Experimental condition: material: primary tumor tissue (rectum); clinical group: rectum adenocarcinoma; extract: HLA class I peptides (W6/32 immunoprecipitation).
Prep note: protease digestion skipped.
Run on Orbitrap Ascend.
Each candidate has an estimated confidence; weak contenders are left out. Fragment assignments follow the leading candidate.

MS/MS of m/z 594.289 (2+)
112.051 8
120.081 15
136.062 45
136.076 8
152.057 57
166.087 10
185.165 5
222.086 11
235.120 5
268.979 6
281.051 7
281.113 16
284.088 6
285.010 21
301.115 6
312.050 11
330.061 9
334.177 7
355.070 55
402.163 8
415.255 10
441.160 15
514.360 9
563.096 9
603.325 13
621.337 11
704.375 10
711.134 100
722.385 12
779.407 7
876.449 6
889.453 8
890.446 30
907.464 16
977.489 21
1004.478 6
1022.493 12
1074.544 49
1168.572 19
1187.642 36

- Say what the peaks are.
  166.09 = y1 +F, 281.11 = y2 +D, 235.12 = b2 +HP, 621.34 = b6, 722.39 = b7 +T, 779.41 = b8 +G, 907.46 = b9 +Q, 1022.49 = b10 +D, 603.33 = b6-H2O, 704.38 = b7-H2O, 889.45 = b9-H2O, 890.45 = b9-NH3, 1004.48 = b10-H2O, 301.12 = int(GQD), 402.16 = int(TGQD), 120.08 = imm F

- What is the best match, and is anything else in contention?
  HPVSSITGQDF
Confidence: 0.99